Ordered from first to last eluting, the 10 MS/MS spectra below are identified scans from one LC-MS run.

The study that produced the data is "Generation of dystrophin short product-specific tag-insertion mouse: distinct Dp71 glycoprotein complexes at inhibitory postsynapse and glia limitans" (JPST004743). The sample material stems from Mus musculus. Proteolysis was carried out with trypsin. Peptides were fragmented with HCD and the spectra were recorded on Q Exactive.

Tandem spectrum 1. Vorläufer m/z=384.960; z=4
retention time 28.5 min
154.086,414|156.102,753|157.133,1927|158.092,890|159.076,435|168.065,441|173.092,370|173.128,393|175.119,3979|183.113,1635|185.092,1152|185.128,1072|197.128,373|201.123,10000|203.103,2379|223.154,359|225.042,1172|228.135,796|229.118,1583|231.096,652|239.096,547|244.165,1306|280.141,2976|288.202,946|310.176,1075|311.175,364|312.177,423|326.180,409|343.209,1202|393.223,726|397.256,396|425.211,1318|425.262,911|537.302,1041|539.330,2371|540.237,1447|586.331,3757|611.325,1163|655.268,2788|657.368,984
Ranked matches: {"KQSLEPDKADHIR": "high"}
Assigned peaks:
y1-NH3 158.092
y1 175.119
y2 288.202
b3-H2O 326.180
y3 425.262
y5 611.325

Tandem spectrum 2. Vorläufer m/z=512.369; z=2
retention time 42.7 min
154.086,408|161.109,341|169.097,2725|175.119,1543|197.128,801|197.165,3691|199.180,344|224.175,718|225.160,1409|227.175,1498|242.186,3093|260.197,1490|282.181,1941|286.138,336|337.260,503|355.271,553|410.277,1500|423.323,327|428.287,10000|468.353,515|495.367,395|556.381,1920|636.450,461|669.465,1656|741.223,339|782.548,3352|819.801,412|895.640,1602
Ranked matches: {"KLILKPAIK": "very high"}
Assigned peaks:
int. PA 169.097
int. LI-CO 199.180
b2-H2O 224.175
b2-NH3 225.160
int. LI 227.175
b2 242.186
y2 260.197
int. PAI 282.181
b3-H2O 337.260
b3 355.271
y4-H2O 410.277
y4 428.287
b4 468.353
y5 556.381
y6 669.465
y7 782.548
y8 895.640

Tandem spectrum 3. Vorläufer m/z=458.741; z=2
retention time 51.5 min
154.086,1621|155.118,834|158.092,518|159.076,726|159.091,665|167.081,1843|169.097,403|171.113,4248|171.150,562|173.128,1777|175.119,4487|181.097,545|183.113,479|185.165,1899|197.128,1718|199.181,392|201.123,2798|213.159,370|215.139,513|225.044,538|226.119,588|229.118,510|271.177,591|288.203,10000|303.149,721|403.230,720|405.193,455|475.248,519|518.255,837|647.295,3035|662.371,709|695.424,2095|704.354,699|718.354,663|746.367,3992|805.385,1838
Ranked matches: {"AVVEDDLR": "very high"}
Assigned peaks:
y1-NH3 158.092
b2 171.113
y1 175.119
int. VE-CO 201.123
int. VE 229.118
y2-NH3 271.177
y2 288.203
y3 403.230
y4 518.255
y5 647.295
y6 746.367

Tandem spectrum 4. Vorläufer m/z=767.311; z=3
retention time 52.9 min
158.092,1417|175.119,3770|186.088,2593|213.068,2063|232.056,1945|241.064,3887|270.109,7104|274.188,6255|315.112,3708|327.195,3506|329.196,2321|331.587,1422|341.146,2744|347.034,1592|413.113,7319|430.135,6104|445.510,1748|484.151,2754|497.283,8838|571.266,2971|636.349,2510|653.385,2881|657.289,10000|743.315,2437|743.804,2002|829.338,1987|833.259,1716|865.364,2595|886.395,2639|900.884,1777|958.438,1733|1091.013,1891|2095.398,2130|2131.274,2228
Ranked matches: {"C(cam)PGDAAAGDGDGDEDEDRPAGPR": "high"}
Assigned peaks:
y1-NH3 158.092
y1 175.119
int. PGD 270.109
b3 315.112
y6 2+ 327.195
y3 329.196
int. PGDA 341.146
b4 430.135
y5 497.283
y10 2+ 571.266
y6 653.385
y12 2+ 657.289
y14 2+ 743.315
y16 2+ 829.338

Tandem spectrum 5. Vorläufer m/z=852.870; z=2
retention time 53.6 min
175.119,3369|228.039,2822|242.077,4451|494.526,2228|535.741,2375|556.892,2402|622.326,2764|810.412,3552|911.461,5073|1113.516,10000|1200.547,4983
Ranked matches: {"GSDGSTSSDTTSNSFVR": "high"}
Assigned peaks:
y1 175.119
b3-H2O 242.077
y5 622.326
y7 810.412
y8 911.461
y10 1113.516
y11 1200.547

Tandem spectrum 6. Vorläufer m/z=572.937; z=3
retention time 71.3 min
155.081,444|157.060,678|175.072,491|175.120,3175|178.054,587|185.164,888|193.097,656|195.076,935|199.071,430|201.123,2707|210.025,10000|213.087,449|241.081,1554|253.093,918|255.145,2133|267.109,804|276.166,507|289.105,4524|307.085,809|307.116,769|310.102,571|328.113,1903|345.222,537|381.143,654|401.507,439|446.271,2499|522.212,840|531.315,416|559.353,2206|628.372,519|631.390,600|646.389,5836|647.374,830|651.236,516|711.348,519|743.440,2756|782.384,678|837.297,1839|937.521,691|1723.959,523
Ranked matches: {"(pyro)-QESADHEGPHSLTLGR": "very high"}
Assigned peaks:
y1 175.120
a2 213.087
b2 241.081
b3-H2O 310.102
b3 328.113
y3 345.222
b4-H2O 381.143
y4 446.271
y5 559.353
y6-H2O 628.372
y6 646.389
b6 651.236
b8 837.297
y9 937.521

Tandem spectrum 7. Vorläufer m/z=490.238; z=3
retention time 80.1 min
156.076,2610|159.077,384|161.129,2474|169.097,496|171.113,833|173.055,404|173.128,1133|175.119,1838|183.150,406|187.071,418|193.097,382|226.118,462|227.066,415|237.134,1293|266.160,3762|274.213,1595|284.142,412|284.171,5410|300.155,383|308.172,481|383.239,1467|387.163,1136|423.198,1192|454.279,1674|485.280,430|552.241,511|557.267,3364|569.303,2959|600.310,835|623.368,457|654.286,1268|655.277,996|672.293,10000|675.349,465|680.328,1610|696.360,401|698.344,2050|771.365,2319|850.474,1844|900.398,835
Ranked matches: {"DGLRDDVEDAVHK": "very high"}
Assigned peaks:
int. DA-CO 159.077
int. GL 171.113
b2 173.055
int. DA 187.071
int. VH 237.134
y2-H2O 266.160
y2 284.171
int. AVH 308.172
y3 383.239
int. RDD 387.163
int. DAVH 423.198
y4 454.279
b5 557.267
y5 569.303
b6-H2O 654.286
b6 672.293
y6-H2O 680.328
y6 698.344
b7 771.365
b8 900.398

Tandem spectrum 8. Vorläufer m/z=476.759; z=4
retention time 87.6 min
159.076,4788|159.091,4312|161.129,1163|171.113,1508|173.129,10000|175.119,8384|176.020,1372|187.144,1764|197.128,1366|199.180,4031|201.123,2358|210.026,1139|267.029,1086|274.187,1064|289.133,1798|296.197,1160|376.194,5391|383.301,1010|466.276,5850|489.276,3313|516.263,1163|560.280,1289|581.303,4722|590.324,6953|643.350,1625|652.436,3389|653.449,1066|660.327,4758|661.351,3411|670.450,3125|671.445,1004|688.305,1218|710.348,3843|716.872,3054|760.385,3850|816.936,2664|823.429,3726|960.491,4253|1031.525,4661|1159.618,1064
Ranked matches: {"TGIISLC(cam)KAHLEDKYR": "very high"}
Assigned peaks:
b2 159.076
int. GI 171.113
int. IS-CO 173.129
y1 175.119
int. IS 201.123
int. C(cam)K 289.133
y3 466.276
y8 2+ 516.263
y4 581.303
y10 2+ 660.327
y5 710.348
y11 2+ 716.872
y12 2+ 760.385
y13 2+ 816.936
y6 823.429
y7 960.491
y8 1031.525
y9 1159.618

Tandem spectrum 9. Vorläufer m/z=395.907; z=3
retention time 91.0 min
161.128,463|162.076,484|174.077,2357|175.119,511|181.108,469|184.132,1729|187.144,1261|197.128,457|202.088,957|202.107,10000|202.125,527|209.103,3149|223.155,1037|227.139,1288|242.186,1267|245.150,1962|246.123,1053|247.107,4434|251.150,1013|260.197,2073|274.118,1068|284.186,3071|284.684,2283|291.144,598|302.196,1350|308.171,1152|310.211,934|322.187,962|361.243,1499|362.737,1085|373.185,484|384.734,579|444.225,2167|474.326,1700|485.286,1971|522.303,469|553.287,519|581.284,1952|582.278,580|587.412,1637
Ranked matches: {"QYVAHILTLK": "very high"}
Assigned peaks:
y2-H2O 242.186
y2 260.197
b2-H2O 274.118
b5-H2O 2+ 291.144
int. VAH 308.171
int. AHI 322.187
y3 361.243
y6 2+ 362.737
b3-H2O 373.185
b4-H2O 444.225
y4 474.326
b5-H2O 581.284
y5 587.412

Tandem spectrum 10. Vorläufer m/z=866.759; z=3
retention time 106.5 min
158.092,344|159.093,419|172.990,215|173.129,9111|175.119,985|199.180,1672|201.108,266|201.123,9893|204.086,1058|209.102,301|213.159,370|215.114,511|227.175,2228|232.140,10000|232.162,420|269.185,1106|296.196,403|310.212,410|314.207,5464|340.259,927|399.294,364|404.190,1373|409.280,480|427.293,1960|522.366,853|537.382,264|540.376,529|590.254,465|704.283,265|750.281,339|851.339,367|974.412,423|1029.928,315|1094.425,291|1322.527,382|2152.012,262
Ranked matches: {"TVILLLAHGSRDEVNETC(cam)GEGDGR": "very high"}
Assigned peaks:
y1-NH3 158.092
a2 173.129
y1 175.119
int. IL-CO 199.180
b2 201.123
int. AH 209.102
int. VI 213.159
y2-NH3 215.114
int. IL 227.175
y2 232.140
b3-H2O 296.196
b3 314.207
int. ILL 340.259
a4 399.294
y4 404.190
b4-H2O 409.280
b4 427.293
b5-H2O 522.366
b5 540.376
y6 590.254
y7 750.281
y8 851.339
y10 1094.425
y12 1322.527